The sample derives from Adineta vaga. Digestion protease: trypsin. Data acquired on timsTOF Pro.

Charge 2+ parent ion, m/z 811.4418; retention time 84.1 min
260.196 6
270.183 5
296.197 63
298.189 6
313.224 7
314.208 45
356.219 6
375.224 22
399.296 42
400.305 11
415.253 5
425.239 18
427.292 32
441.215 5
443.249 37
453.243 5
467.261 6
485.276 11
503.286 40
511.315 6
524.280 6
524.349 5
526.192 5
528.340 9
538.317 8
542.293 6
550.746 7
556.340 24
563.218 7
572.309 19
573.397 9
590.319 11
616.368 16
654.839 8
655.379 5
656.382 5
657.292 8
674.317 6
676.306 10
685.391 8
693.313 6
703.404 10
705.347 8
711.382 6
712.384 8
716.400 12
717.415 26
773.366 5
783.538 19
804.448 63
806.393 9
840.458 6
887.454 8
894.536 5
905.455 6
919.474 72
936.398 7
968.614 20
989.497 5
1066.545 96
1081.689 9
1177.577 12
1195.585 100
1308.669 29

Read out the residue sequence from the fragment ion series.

The precursor ion (m/z 811.4418, charge 2+) has a neutral mass of 1620.869 Da.

y series from the C-terminal end, starting value H2O + H+ (19.018):
y2 260.196: +241.178 = perhaps K + L/I (order unknown)
y3 375.224: +115.028 = D
y4 503.286: +128.062 = Q
y5 616.368: +113.082 = L/I
y6 717.415: +101.047 = T
y7 804.448: +87.033 = S
y8 919.474: +115.026 = D
y9 1066.545: +147.071 = F
y10 1195.585: +129.040 = E
y11 1308.669: +113.084 = L/I
From the final y ion to the whole peptide (MH+): 313.21 = residues not identified by this step

b fragments, read from the N-terminus, starting with one proton (1.007):
b? 314.208: +313.201 = residues not identified by this step
b? 427.292: +113.084 = L/I
b? 556.340: +129.048 = E
b? 703.404: +147.064 = F
b? 905.455: +202.051 = perhaps D + S (order unknown)

That gives [313.201 Da]LEFDSTLQD[241.178 Da]; these steps do not settle the rest. Each L may be isoleucine.

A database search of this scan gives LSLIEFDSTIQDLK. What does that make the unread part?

LSL accounts for the 313.201 gap (calc. 313.200).
LK accounts for the 241.178 gap (calc. 241.179).
Peptide mass: 1620.861 Da (calculated).

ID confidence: near certain
Fragment matches: 260.196 y2, 296.197 b3-H2O, 314.208 b3, 356.219 LIE internal, 375.224 y3, 399.296 a4, 427.292 b4, 443.249 SLIE internal, 485.276 y4-H2O, 503.286 y4, 528.340 a5, 556.340 b5, 616.368 y5, 654.839 y11 2+, 685.391 b6-H2O, 703.404 b6, 711.382 y12 2+, 717.415 y6, 804.448 y7, 887.454 b8-H2O, 905.455 b8, 919.474 y8, 1066.545 y9, 1177.577 y10-H2O, 1195.585 y10, 1308.669 y11